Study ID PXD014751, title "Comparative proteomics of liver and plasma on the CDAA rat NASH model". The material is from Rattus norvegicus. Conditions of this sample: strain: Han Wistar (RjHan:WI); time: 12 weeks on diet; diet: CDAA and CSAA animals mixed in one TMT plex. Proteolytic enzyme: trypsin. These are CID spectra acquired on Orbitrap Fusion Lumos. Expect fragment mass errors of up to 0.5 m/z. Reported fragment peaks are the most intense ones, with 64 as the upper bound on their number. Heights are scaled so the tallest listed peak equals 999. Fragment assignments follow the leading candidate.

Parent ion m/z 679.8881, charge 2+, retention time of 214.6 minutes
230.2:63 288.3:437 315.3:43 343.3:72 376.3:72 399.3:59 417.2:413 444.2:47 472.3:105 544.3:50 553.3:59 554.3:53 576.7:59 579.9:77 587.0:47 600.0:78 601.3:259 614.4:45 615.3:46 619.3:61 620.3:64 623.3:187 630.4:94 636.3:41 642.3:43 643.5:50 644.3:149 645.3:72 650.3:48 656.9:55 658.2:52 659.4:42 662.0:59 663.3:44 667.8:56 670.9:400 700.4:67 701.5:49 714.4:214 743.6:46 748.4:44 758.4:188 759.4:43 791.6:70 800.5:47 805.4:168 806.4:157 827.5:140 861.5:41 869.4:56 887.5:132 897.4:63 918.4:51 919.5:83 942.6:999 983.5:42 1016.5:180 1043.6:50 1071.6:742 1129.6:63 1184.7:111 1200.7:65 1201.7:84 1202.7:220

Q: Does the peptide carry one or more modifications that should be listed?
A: Yes; a TMT 6/10/11-plex tag on the N-terminus.

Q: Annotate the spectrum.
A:
- 288.3: y2
- 417.2: y3
- 758.4: y6
- 887.5: y7
- 1016.5: y8
- 343.3: b1
- 472.3: b2
- 601.3: b3
- 714.4: b4
- 827.5: b5
- 942.6: b6
- 1071.6: b7
- 1184.7: b8
- 399.3: y3-H2O
- 869.4: y7-H2O
- 315.3: a1
- 1043.6: a7
- 670.9: parent-H2O 2+
- 759.4: y6 13C

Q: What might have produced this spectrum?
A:
1. [+229.1629]-IEEIIDELR - 0.99

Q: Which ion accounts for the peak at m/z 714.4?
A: The peak at m/z 714.4 belongs to b4, i.e. the first 4 residues (IEEI), charge 1+.

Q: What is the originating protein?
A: NADH dehydrogenase [ubiquinone] flavoprotein 2, mitochondrial (Ndufv2, P19234), residues 200 to 208.

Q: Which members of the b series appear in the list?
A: b1, b2, b3, b4, b5, b6, b7 and b8.